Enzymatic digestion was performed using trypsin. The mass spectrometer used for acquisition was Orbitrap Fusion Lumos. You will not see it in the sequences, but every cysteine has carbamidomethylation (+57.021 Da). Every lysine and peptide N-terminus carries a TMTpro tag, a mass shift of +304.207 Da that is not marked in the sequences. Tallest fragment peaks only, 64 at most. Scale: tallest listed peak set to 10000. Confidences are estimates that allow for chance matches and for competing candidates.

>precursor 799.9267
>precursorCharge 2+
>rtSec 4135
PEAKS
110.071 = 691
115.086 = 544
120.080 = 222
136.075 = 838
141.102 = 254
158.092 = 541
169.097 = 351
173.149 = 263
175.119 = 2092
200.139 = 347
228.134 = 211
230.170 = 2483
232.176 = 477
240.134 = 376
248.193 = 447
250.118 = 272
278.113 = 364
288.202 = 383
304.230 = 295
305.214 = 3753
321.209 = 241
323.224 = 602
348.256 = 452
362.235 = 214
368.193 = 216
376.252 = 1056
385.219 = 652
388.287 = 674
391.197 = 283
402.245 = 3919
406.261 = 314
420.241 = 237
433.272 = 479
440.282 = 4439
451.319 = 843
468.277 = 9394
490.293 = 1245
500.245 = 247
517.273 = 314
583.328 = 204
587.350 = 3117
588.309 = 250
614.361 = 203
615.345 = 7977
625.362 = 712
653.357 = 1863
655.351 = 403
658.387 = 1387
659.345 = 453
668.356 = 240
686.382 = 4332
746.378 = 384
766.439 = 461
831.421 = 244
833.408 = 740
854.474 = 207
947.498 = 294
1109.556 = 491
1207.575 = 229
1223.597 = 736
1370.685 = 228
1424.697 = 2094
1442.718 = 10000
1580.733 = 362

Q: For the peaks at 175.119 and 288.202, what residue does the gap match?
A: The residue mass of leucine or isoleucine (L/I) is 113.084, which matches the gap of 113.083.

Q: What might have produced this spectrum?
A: ANYISSAADNIR
Conf.: 0.99
Next best: n/a

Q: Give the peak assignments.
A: 136.075 [imm. Y]; 158.092 [y_1-NH3]; 175.119 [y_1]; 288.202 [y_2]; 305.214 [intact tag]; 348.256 [a_1]; 376.252 [b_1]; 385.219 [y_3-NH3]; 391.197 [int. NYI]; 402.245 [y_3]; 490.293 [b_2]; 500.245 [y_4-NH3]; 517.273 [y_4]; 588.309 [y_5]; 625.362 [a_3]; 653.357 [b_3]; 659.345 [y_6]; 746.378 [y_7]; 766.439 [b_4]; 833.408 [y_8]; 1109.556 [y_10]; 1223.597 [y_11]